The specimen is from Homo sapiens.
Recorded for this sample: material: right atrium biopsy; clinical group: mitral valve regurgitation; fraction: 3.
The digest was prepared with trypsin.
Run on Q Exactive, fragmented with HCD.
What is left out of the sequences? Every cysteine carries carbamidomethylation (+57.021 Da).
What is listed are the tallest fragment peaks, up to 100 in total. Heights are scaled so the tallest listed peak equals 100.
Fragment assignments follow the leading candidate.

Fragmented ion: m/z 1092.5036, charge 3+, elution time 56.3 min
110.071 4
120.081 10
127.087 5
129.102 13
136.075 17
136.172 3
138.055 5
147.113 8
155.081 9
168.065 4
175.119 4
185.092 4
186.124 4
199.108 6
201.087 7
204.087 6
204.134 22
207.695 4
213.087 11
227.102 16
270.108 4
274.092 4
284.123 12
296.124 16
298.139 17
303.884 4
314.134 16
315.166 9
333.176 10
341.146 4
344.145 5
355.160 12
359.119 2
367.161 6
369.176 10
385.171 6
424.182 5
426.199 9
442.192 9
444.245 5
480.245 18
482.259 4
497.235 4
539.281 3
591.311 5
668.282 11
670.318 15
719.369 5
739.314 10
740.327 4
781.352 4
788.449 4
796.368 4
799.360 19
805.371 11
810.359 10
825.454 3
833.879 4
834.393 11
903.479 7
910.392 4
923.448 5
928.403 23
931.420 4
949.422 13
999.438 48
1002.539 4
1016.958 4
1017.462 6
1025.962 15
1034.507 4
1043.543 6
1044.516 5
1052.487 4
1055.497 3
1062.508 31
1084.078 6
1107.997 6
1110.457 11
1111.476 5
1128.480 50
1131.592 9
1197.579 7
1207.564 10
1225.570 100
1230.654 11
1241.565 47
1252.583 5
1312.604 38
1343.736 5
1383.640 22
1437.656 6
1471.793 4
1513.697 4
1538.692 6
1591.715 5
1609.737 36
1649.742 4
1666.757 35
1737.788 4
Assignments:
ion	m/z
y1 +K	147.113
y2 +G	204.134
y3 +E	333.176
y4 +F	480.245
y5 +W(+3.99)	670.318
y6 +E	799.360
y7 +E	928.403
y8 +A	999.438
y9 +E	1128.480
y10 +L	1241.565
y11 +A	1312.604
y12 +A	1383.640
y16	1737.788
y19++ +PDT	1025.962
b4	444.245
b5 +F	591.311
b6 +Q	719.369
b7 +D	834.393
b8 +D	949.422
b9 +L	1062.508
b10 +Y	1225.570
b12 +PD	1437.656
b13 +T	1538.692
b14 +A	1609.737
b14++	805.371
b15 +G	1666.757
b15++	833.879
y1-H2O	129.102
y2-H2O	186.124
y3-H2O	315.166
y6-H2O	781.352
y7-H2O	910.392
y19-H2O++	1016.958
b2-NH3	199.108
b3-NH3	314.134
b8-H2O	931.420
b10-H2O	1207.564
b14-H2O	1591.715
b14-H2O++	796.368
b15-NH3	1649.742
a9	1034.507
a10	1197.579
internal GP-CO	127.087
internal GP	155.081
internal PD-CO	185.092
internal EA	201.087
internal PD	213.087
internal PE	227.102
internal GPE	284.123
internal PEA	298.139
internal DDL	344.145
internal AGPE	355.160
internal QDD	359.119
internal PEAA	369.176
internal PDTA	385.171
internal PDTAG	442.192
internal PEAAL	482.259
imm F	120.081
imm Y	136.075
y19-H2O++ isotope	1017.462
Top candidate: KSDLFQDDLYPDTAGPEAALEAEEW(+3.99)FEGK
ID confidence: 90%
Could also be: -
Modifications: oxidation to kynurenine on W25; Chemical formula: C146H211N33O53; Theoretical neutral mass: 3274.4830 Da; Mass error: +1.8 ppm; Bonds covered: 23 of 28; Protein: Coronin-1C (CORO1C, Q9ULV4); Position in protein: 353-381; Measured neutral mass: 3274.489 Da